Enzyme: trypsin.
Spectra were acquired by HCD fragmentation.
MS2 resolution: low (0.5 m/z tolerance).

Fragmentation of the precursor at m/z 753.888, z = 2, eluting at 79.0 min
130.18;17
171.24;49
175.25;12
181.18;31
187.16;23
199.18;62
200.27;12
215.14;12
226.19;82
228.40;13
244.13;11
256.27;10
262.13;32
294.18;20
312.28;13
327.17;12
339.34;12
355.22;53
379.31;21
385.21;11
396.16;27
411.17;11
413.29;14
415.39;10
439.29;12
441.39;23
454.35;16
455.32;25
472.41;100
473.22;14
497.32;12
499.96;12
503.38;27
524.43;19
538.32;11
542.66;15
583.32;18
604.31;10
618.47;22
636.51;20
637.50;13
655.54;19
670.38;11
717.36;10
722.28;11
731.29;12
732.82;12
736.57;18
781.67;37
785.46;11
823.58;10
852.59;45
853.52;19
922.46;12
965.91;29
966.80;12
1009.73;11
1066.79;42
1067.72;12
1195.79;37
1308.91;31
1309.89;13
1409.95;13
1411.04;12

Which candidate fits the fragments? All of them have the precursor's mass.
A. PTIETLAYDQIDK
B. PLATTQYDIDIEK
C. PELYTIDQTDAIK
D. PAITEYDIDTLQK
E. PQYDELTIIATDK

PTIETLAYDQIDK (A). A count of matched b and y ions gives 15 for A, 2 for B, 5 for C, 3 for D and 3 for E.

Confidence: near certain, 99%
Ion assignments:
- b2+, 199.18
- a2+, 171.24
- y7+, 852.59
- y9+, 1066.79
- y6+, 781.67
- y10+, 1195.79
- y2+, 262.13
- b2-H2O+, 181.18
- y11+, 1308.91
- y4+, 503.38
- b4+, 441.39
- y5+, 618.47
- b6+, 655.54
- b5-H2O+, 524.43
- y7+ isotope, 853.52
- y1-NH3+, 130.18
- b5+, 542.66
- a4+, 413.29
- y12+, 1409.95
- y11+ isotope, 1309.89
- b3+, 312.28
- y12+ isotope, 1411.04
- y9+ isotope, 1067.72